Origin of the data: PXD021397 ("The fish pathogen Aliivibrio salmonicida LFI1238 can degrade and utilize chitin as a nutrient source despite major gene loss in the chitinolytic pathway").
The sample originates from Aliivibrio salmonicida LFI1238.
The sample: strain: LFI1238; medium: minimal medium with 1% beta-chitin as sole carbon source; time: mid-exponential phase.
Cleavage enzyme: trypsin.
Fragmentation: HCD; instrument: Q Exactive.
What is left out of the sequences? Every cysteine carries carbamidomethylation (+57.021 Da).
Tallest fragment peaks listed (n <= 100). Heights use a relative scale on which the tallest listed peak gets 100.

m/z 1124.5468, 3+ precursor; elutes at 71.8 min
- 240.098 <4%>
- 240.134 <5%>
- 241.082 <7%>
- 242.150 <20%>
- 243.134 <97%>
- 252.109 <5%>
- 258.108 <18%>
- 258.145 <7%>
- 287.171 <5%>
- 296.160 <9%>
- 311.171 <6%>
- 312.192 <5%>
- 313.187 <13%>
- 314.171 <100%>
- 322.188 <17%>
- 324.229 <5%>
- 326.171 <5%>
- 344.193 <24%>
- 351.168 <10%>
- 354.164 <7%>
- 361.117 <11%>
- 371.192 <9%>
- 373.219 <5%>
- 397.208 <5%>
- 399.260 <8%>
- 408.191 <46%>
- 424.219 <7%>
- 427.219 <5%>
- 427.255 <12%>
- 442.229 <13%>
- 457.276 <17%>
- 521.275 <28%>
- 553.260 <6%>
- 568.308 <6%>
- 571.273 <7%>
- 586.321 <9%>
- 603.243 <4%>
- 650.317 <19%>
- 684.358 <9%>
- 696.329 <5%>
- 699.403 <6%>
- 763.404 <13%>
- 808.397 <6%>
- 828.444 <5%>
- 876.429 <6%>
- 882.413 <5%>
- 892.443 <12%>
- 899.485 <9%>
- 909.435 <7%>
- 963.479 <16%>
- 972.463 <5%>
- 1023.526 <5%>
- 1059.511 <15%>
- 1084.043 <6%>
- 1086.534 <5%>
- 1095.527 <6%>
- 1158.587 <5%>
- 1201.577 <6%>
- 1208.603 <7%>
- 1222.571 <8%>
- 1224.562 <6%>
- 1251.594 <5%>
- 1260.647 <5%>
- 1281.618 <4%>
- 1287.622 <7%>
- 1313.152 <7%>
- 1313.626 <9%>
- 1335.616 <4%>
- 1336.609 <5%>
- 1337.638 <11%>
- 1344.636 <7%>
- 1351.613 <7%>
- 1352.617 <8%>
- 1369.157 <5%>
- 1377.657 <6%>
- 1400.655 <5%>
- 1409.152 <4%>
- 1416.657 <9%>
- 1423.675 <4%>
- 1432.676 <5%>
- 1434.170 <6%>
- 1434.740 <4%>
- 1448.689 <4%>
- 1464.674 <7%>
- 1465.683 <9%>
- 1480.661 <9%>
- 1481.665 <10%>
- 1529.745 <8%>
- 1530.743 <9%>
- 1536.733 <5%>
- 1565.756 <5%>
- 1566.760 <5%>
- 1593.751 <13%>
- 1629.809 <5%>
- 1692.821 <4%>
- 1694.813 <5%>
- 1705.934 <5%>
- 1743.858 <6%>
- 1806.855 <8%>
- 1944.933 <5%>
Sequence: IEALQEWTTENLHNVIEEVCAELEIGM(+15.99)GK, almost certain, 99%
Modifications: oxidation on M27; Calculated monoisotopic mass: 3370.6061 Da; Mass error: +3.7 ppm; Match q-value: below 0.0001; Protein: Glutamate--tRNA ligase (gltX, B6EJQ3); Residues: 398-426; Protein's organism: Aliivibrio salmonicida; Neutral mass: 3370.619 Da
Annotated peaks: 351.168 (y3); 408.191 (y4); 521.275 (y5); 650.317 (y6); 763.404 (y7); 892.443 (y8); 963.479 (y9); 1222.571 (y11); 1351.613 (y12); 1480.661 (y13); 1593.751 (y14); 1692.821 (y15); 1806.855 (y16); 972.463 (y17^2); 1251.594 (y22^2); 1344.636 (y23^2); 1409.152 (y24^2); 243.134 (b2); 314.171 (b3); 427.255 (b4); 684.358 (b6); 1201.577 (b10); 1565.756 (b13); 287.171 (y3-CH4SO); 344.193 (y4-CH4SO); 457.276 (y5-CH4SO); 586.321 (y6-CH4SO); 699.403 (y7-CH4SO); 828.444 (y8-CH4SO); 899.485 (y9-CH4SO); 1059.511 (y10-CH4SO); 553.260 (y10-H2O^2); 1158.587 (y11-CH4SO); 1287.622 (y12-CH4SO); 1529.745 (y14-CH4SO); 1335.616 (y23-H2O^2); 1400.655 (y24-NH3^2); 1464.674 (y25-NH3^2); 296.160 (b3-H2O); 399.260 (a4); 240.098 (int QE-H2O); 242.150 (int LQ); 252.109 (int HN); 258.108 (int QE); 313.187 (int ALQ); 361.117 (int CAE); 371.192 (int LQE); 442.229 (int EALQ); 1352.617 (y12+i); 1481.665 (y13+i); 1530.743 (y14-CH4SO+i); 1566.760 (b13+i)